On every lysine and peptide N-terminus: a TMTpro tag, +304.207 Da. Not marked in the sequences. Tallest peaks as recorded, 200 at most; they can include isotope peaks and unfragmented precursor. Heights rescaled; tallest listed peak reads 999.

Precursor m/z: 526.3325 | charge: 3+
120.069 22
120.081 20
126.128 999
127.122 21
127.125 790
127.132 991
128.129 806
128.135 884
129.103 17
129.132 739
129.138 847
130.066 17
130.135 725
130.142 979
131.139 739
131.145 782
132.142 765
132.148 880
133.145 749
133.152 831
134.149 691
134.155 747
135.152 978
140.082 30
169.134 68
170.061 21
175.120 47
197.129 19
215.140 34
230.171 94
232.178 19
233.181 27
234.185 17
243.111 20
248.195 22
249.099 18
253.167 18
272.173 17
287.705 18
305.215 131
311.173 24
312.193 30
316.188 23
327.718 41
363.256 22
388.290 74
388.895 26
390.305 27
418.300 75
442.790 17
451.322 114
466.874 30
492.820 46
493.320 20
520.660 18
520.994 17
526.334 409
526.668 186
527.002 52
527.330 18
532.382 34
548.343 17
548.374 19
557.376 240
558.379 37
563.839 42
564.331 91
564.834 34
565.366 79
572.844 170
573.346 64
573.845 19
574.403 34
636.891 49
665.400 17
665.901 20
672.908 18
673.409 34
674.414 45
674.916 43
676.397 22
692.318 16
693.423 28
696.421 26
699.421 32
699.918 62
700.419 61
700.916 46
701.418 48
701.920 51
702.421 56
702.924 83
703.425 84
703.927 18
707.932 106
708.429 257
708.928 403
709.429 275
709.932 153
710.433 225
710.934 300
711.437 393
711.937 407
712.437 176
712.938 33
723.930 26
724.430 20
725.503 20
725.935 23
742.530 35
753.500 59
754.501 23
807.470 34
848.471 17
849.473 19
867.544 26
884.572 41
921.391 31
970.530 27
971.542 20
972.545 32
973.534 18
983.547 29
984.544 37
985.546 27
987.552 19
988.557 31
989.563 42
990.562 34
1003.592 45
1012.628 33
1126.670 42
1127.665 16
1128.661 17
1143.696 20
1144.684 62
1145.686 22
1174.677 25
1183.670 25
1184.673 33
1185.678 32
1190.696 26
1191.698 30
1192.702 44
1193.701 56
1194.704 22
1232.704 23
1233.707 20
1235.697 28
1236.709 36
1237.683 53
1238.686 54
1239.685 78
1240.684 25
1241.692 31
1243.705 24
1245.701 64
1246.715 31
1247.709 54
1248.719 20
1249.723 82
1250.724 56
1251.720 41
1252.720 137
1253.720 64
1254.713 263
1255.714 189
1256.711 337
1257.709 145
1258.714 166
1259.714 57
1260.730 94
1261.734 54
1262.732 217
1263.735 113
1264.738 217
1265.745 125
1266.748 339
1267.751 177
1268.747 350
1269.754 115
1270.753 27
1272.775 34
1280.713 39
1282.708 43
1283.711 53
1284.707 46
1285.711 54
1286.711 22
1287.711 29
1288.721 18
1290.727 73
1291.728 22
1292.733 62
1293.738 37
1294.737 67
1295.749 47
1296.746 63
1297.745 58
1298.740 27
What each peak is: y1 +K 451.322 | y2 +N 565.366 | y3 +Q 693.423 | y4 +N 807.470 | y6 +PV 1003.592 | b1 +L 418.300 | b2 +R 574.403 | b2++ 287.705 | b5 +PVN 884.572 | b5++ 442.790 | b6 +Q 1012.628 | b7 +N 1126.670 | b7++ 563.839 | y2-NH3 548.343 | y3-NH3 676.397 | b2-NH3 557.376 | b3-NH3++ 327.718 | b4-NH3 753.500 | b5-NH3 867.544 | a1 390.305 | precursor-NH3+++ 520.660 | precursor+++ 526.334 | tag ion 305.215 | reporter ion 126.128 | reporter ion 127.122 | reporter ion 127.125 | reporter ion 127.132 | reporter ion 128.129 | reporter ion 128.135 | reporter ion 129.132 | reporter ion 129.138 | reporter ion 130.135 | reporter ion 130.142 | reporter ion 131.139 | reporter ion 131.145 | reporter ion 132.142 | reporter ion 132.148 | reporter ion 133.145 | reporter ion 133.152 | reporter ion 134.149 | reporter ion 134.155 | reporter ion 135.152 | precursor-NH3+++ 13C 520.994 | precursor+++ 13C 526.668 | precursor+++ 13C2 527.002 | b2-NH3 13C 558.379 | b4-NH3 13C 754.501 | b7 13C 1127.665 | b7 13C2 1128.661
Rank 1: LRPVNQNK [high, 90%]
Mods: only the fixed ones | Elemental formula: C57[13C]14H123N17[15N]4O18 | Calculated monoisotopic mass: 1575.9706 Da | Precursor error: +3.2 ppm | Explained intensity: 62% | Bond coverage: 6 of 7 | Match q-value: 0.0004 | Neutral mass: 1575.976 Da

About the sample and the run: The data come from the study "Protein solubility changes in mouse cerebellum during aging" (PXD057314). Organism of origin: Mus musculus. The peptides result from digestion with trypsin. How were the spectra acquired? On Orbitrap Exploris 480, using HCD.